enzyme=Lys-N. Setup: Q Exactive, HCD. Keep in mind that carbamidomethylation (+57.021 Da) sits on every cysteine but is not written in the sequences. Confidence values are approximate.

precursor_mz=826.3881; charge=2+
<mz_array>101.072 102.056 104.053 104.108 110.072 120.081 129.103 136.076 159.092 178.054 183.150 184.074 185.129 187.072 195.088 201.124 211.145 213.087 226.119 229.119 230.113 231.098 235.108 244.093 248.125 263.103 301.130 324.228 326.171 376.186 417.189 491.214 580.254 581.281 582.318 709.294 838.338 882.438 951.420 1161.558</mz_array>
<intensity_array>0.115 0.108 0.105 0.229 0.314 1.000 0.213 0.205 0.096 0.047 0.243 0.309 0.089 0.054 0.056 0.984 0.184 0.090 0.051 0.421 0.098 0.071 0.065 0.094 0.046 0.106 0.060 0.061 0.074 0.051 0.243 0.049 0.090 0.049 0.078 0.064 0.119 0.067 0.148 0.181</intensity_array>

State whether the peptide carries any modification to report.
No, there is none to report.

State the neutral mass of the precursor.
A neutral mass of 1650.762 Da follows from (m/z − 1.00728) × 2.

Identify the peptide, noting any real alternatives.
DLFDPIIEEYHGGF
Reliability: 99%

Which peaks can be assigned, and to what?
102.056  E immonium
110.072  H immonium
120.081  F immonium
136.076  Y immonium
183.150  PI-CO internal
195.088  HG internal
201.124  a2
211.145  PI internal
213.087  DP internal
229.119  b2
235.108  FD-CO internal
263.103  FD internal
301.130  YH internal
324.228  PII internal
326.171  DPI internal
376.186  b3
417.189  y4
491.214  b4
580.254  y5
581.281  y10++
582.318  PIIEE internal
709.294  y6
838.338  y7
951.420  y8
1161.558  y10

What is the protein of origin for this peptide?
Arginine kinase (A0A1I8ILA6), residues 109 to 122 (other genes whose proteins hold it: 12).

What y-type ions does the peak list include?
y4, y5, y6, y7, y8 and y10.

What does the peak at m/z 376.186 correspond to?
m/z 376.186 is labelled b3, which refers to the first 3 residues (DLF), charge 1+.